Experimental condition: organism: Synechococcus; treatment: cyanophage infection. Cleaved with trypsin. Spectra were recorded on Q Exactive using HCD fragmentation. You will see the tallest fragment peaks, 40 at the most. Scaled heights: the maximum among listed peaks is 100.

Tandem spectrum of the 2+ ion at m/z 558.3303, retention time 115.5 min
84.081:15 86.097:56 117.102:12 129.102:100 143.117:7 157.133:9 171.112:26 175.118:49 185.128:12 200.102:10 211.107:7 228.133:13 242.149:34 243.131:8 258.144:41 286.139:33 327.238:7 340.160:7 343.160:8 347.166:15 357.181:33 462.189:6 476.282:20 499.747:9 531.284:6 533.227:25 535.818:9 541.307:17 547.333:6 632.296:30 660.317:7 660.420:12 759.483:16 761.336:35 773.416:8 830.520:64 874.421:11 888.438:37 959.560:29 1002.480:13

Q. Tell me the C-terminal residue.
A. K, lysine.

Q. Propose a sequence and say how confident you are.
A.
1. [Carbamidomethyl]-VEAIVRPFK (85%)

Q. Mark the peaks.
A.
547.333	y4
759.483	y6
830.520	y7
959.560	y8
286.139	b2
129.102	a1
258.144	a2
157.133	int(AI-28)
185.128	int(AI)
84.081	Imm-K-17
86.097	Imm-L/I

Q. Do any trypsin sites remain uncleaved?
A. Missed sites: 0.